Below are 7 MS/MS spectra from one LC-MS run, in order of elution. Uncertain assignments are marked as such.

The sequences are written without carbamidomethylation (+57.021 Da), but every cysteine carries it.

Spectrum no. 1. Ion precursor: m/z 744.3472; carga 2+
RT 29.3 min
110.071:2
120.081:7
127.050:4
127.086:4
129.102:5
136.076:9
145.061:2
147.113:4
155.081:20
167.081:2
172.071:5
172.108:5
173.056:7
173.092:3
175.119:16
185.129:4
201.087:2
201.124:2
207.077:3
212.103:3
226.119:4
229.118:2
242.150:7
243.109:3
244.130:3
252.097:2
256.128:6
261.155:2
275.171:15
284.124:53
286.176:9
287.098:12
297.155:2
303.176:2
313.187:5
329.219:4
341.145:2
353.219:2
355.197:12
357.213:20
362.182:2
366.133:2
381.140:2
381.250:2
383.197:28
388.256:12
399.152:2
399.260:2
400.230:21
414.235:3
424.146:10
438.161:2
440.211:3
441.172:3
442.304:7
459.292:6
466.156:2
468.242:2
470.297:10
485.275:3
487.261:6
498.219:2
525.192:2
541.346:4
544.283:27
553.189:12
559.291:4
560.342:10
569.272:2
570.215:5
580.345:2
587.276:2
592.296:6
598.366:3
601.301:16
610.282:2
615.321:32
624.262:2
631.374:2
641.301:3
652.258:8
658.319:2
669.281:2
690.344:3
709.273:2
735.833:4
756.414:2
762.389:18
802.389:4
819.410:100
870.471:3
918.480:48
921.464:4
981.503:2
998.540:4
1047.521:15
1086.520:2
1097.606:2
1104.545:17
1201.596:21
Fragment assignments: 120.081 -> imm(F) | 127.086 -> int PG-CO | 145.061 -> a2 | 155.081 -> int PG | 172.071 -> int GN | 173.056 -> b2 | 175.119 -> y1 | 201.124 -> int EV-CO | 212.103 -> int NP | 226.119 -> int PGA | 229.118 -> int EV | 284.124 -> int PGE | 287.098 -> b3 | 303.176 -> y3 | 400.230 -> y4 | 424.146 -> b5-NH3 | 440.211 -> int PGEVG | 441.172 -> b5 | 487.261 -> y5 | 544.283 -> y6 | 553.189 -> b6-NH3 | 570.215 -> b6 | 592.296 -> y13-H2O^2 | 601.301 -> y13^2 | 615.321 -> y7 | 652.258 -> b7-NH3 | 658.319 -> y14^2 | 669.281 -> b7 | 709.273 -> b8-NH3 | 735.833 -> parent-NH3^2 | 762.389 -> y8 | 802.389 -> y9-NH3 | 819.410 -> y9 | 918.480 -> y10 | 1047.521 -> y11 | 1104.545 -> y12 | 1201.596 -> y13
Assignment: N(deam)GNPGEVGFAGSPGAR
Est. probability: 60%
Close rivals: NGN(deam)PGEVGFAGSPGAR - 30%
Protein match: Collagen type V alpha 2 chain (COL5A2, A0A8C0N620) | Observed mass: 1486.680 Da

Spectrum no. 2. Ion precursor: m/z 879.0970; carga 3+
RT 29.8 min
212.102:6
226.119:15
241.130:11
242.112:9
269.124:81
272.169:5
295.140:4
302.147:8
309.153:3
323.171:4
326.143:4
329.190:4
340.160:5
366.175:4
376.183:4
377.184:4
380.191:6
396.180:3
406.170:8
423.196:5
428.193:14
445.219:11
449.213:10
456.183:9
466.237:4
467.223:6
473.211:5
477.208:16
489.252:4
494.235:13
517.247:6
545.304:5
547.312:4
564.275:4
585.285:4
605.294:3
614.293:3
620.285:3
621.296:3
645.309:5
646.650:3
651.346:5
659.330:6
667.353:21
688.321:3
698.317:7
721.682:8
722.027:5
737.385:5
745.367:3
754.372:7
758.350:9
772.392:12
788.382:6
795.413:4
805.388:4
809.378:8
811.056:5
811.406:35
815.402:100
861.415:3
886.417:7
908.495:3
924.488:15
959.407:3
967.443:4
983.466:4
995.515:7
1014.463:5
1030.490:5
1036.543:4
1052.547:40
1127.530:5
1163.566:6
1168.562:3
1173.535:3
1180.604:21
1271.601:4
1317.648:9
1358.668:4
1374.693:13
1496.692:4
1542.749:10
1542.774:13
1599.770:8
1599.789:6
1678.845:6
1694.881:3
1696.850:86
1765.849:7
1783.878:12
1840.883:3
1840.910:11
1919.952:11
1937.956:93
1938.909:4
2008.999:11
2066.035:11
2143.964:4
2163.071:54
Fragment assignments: 212.102 -> int NP | 226.119 -> int PGA | 242.112 -> int PGS | 269.124 -> int PGN | 272.169 -> y2 | 302.147 -> b3 | 323.171 -> int PGAP | 326.143 -> int GNPG | 329.190 -> y3 | 340.160 -> int NPGA | 366.175 -> int PGNP | 380.191 -> int PGAPG | 423.196 -> int PGNPG | 445.219 -> a5 | 456.183 -> b5-NH3 | 467.223 -> int PGAPGS | 473.211 -> b5 | 489.252 -> y11-H2O^2 | 494.235 -> int PGNPGA | 517.247 -> int PGPAGH | 659.330 -> y14^2 | 667.353 -> y7 | 698.317 -> b8 | 754.372 -> y8 | 811.406 -> y9 | 924.488 -> y10 | 995.515 -> y11 | 1052.547 -> y12 | 1163.566 -> y13-NH3 | 1173.535 -> b14-NH3 | 1180.604 -> y13 | 1317.648 -> y14 | 1374.693 -> y15 | 1542.774 -> y17 | 1599.789 -> y18 | 1678.845 -> y19-H2O | 1696.850 -> y19 | 1765.849 -> y20-H2O | 1783.878 -> y20 | 1840.910 -> y21 | 1919.952 -> y22-H2O | 1937.956 -> y22 | 2008.999 -> y23 | 2066.035 -> y24 | 2163.071 -> y25
Assignment: GFPGNPGAPGSPGPAGHQGAIGSP(ox)GPAGPR
Est. probability: 65%
Observed mass: 2634.269 Da

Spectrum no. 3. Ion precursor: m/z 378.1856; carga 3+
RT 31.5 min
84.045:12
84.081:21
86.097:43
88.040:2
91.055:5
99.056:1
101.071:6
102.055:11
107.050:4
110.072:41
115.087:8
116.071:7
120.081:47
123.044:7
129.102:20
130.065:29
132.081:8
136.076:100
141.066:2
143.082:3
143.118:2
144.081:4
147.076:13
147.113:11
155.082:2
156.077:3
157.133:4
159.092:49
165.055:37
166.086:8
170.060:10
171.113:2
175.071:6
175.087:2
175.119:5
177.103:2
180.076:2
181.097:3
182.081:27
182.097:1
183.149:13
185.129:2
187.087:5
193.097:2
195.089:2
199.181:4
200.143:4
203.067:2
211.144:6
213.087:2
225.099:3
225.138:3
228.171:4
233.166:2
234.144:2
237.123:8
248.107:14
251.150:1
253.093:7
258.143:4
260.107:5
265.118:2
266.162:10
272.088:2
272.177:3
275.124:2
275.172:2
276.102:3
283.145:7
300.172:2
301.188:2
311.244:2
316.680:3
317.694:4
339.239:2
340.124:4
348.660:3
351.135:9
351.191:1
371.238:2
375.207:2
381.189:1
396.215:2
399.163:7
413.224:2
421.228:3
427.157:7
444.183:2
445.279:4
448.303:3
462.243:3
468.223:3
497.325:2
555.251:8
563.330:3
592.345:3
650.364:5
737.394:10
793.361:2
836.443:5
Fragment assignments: 84.081 -> imm(K-NH3) | 86.097 -> imm(L/I) | 88.040 -> imm(D) | 110.072 -> imm(H) | 136.076 -> imm(Y) | 147.076 -> a2 | 159.092 -> imm(W) | 175.071 -> b2 | 182.081 -> y1 | 272.088 -> b3-H2O | 339.239 -> int KPI | 340.124 -> int SDH | 381.189 -> int DHK | 399.163 -> a4 | 427.157 -> b4 | 468.223 -> int SDHK | 555.251 -> b5
Assignment: SSDHKPIWY
Est. probability: 50%
Observed mass: 1131.535 Da

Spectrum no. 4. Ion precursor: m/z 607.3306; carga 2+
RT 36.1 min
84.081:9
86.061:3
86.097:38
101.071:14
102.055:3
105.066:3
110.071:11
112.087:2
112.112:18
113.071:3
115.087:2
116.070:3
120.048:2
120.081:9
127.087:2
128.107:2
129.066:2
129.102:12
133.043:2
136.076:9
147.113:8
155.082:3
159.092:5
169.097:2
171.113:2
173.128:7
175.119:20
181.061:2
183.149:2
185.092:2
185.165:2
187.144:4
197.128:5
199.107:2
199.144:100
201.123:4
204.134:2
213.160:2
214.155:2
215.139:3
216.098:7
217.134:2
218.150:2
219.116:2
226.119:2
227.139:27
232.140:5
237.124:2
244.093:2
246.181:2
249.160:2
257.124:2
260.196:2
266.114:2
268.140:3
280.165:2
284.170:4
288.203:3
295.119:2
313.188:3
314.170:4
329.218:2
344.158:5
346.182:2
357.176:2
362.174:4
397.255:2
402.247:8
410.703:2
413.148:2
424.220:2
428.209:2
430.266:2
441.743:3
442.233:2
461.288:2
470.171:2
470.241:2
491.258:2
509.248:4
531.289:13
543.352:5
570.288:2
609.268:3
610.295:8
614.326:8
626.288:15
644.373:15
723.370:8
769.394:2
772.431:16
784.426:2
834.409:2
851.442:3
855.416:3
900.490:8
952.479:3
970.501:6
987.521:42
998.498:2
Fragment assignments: 86.061 -> a1 | 86.097 -> imm(L/I) | 101.071 -> imm(Q) | 102.055 -> imm(E) | 112.087 -> imm(R-NH3) | 173.128 -> int LS-CO | 175.119 -> y1 | 199.144 -> a2 | 201.123 -> int LS | 216.098 -> int SQ | 227.139 -> b2 | 244.093 -> int EN | 257.124 -> int QQ | 288.203 -> y2 | 314.170 -> b3 | 344.158 -> int SQQ | 357.176 -> int IEN | 402.247 -> y3 | 424.220 -> b4-H2O | 441.743 -> y7-H2O^2 | 442.233 -> b4 | 531.289 -> y4 | 570.288 -> b5 | 644.373 -> y5 | 772.431 -> y6 | 900.490 -> y7 | 970.501 -> y8-NH3 | 987.521 -> y8
Assignment: (+26)-SLSQQIENIR
Est. probability: 75%
Observed mass: 1212.647 Da

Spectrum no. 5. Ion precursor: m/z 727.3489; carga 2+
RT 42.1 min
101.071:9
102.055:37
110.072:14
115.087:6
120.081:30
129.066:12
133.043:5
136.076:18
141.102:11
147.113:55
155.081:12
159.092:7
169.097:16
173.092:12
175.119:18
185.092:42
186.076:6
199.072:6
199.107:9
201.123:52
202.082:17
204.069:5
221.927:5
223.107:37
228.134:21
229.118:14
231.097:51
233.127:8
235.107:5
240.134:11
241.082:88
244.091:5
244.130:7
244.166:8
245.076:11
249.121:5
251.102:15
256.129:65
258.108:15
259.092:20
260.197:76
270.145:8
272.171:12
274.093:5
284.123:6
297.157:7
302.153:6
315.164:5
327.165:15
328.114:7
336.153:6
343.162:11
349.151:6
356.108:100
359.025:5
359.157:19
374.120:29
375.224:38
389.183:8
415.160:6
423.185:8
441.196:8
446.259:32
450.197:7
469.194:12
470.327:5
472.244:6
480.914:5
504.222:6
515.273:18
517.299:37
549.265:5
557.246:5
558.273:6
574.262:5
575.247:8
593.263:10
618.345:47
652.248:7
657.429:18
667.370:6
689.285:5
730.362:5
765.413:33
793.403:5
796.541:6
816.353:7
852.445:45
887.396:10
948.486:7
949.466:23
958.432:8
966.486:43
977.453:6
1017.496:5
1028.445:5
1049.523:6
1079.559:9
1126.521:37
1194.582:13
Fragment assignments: 102.055 -> a1 | 120.081 -> imm(F) | 147.113 -> y1 | 155.081 -> int TA-H2O | 173.092 -> int TA | 201.123 -> int DL-CO | 202.082 -> int NS | 228.134 -> int LN | 229.118 -> int DL | 231.097 -> a2 | 235.107 -> int SF | 241.082 -> b2-H2O | 244.130 -> int TAA | 245.076 -> int ED | 249.121 -> int FT | 258.108 -> int AAD | 259.092 -> b2 | 260.197 -> y2 | 297.157 -> int LNS-H2O | 315.164 -> int LNS | 336.153 -> int SFT | 343.162 -> int DLN | 349.151 -> int NSF | 356.108 -> b3-H2O | 359.157 -> int TAAD | 374.120 -> b3 | 375.224 -> y3 | 446.259 -> y4 | 450.197 -> int NSFT | 469.194 -> b4-H2O | 517.299 -> y5 | 618.345 -> y6 | 765.413 -> y7 | 852.445 -> y8 | 948.486 -> y9-H2O | 949.466 -> y9-NH3 | 966.486 -> y9
Assignment: EEDLNSFTAADLK via the M+1 peak
Est. probability: 99%
Modifications: none | Backbone bonds with an ion: 11 of 12 | Protein match: Leukotriene A(4) hydrolase (LTA4H, A0A8C0P7C5) | Observed mass: 1452.683 Da (M+1 peak) | Order not shown by the fragments: none

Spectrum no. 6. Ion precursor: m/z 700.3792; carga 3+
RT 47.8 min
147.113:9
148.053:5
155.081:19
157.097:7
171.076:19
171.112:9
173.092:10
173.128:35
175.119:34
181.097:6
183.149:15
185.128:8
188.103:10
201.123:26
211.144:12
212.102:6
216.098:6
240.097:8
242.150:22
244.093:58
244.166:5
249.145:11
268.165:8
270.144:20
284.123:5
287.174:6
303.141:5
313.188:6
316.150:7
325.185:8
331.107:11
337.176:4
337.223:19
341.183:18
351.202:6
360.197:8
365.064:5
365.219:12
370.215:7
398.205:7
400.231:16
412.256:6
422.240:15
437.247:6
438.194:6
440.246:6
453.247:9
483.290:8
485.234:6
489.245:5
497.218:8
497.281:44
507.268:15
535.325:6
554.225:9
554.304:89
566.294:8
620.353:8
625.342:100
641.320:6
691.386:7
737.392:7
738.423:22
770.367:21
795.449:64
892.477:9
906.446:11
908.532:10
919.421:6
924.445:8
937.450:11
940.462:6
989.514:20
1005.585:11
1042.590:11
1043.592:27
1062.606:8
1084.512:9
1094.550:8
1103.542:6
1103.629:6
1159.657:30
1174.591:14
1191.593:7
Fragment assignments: none
Assignment: none found
Observed mass: 2098.116 Da

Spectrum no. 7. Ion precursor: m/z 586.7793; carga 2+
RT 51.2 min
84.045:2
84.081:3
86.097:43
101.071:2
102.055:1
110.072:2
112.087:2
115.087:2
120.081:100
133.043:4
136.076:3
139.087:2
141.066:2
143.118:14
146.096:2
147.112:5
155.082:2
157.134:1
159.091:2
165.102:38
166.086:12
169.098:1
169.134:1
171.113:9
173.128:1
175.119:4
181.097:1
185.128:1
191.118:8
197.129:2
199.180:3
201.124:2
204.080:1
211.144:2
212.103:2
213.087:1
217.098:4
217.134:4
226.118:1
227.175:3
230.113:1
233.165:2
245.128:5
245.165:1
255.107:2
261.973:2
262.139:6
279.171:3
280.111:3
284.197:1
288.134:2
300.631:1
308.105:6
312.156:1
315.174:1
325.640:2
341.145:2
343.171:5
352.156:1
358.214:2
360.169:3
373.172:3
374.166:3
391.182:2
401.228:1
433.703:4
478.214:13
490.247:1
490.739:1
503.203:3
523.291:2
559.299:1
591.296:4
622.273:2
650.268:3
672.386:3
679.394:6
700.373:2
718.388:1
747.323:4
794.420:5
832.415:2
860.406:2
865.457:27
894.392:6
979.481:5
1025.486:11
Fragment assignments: 86.097 -> imm(L/I) | 112.087 -> imm(R-NH3) | 120.081 -> imm(F) | 133.043 -> imm(C(cam)) | 166.086 -> y1 | 217.134 -> int PF-CO | 245.128 -> int PF | 279.171 -> y2 | 280.111 -> a2 | 308.105 -> b2 | 325.640 -> b5^2 | 343.171 -> int ADR | 358.214 -> int PFL | 374.166 -> b6^2 | 401.228 -> int RPF | 503.203 -> int CADR | 523.291 -> y4 | 622.273 -> a5 | 650.268 -> b5 | 679.394 -> y5 | 747.323 -> b6 | 794.420 -> y6 | 865.457 -> y7 | 894.392 -> b7 | 1025.486 -> y8
Assignment: FCADRPFLF
Est. probability: 99%
Modifications: only the fixed ones | Mass error: -3.8 ppm | Backbone bonds with an ion: 8 of 8 | Protein match: Serpin B6 (SERPINB6, A0A8C0T7M8) | Observed mass: 1171.544 Da | Order not shown by the fragments: none

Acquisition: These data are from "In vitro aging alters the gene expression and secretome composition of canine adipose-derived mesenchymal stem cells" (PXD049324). Organism: Canis lupus familiaris. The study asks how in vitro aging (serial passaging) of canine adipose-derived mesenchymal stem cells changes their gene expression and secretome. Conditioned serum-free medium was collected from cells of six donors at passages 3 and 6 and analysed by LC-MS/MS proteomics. Conditions of this sample: strain: adipose-derived mesenchymal stem cells; material: secretome (conditioned culture medium); health: healthy donor; medium: serum-free DMEM low glucose, 48 h; extract: TCA/deoxycholate protein precipitation, trypsin digest. The proteins had been digested by trypsin. Acquisition instrument: Q Exactive Plus.